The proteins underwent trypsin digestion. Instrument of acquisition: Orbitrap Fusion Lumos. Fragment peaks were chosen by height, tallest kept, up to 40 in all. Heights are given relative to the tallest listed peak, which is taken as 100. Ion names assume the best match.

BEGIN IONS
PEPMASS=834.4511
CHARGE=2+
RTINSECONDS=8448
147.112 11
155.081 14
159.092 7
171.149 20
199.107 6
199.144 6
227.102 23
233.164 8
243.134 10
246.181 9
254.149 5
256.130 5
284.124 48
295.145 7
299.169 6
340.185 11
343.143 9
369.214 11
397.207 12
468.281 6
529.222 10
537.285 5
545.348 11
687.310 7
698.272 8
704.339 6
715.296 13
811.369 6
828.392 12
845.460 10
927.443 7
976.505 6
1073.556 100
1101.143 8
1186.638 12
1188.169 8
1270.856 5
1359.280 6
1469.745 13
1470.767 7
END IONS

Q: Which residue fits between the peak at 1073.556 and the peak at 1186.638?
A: A difference of 113.082 is observed; it matches leucine or isoleucine (L/I), residue mass 113.084.

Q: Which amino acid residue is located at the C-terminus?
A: K, lysine.

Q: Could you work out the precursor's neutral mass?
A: 1666.888 Da, calculated as (m/z − 1.00728) × 2.

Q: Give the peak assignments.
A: {"147.112": "y1 +K", "246.181": "y2 +V", "545.348": "y4 +WI", "845.460": "y6 +NW", "976.505": "y7 +M", "1073.556": "y8 +P", "537.285": "y8^2", "1186.638": "y9 +L", "1469.745": "y12 +GPE", "199.144": "b2 +VV", "171.149": "a2", "155.081": "int(GP)", "199.107": "int(PE-CO)", "227.102": "int(PE)", "243.134": "int(EL)", "254.149": "int(VGP)", "284.124": "int(GPE)", "340.185": "int(PEL)", "343.143": "int(PMN)", "397.207": "int(GPEL)", "529.222": "int(PMNW)", "715.296": "int(PMNWW)", "159.092": "W immonium"}

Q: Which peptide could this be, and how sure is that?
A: VVGPELPMNWWIVK, probability 99%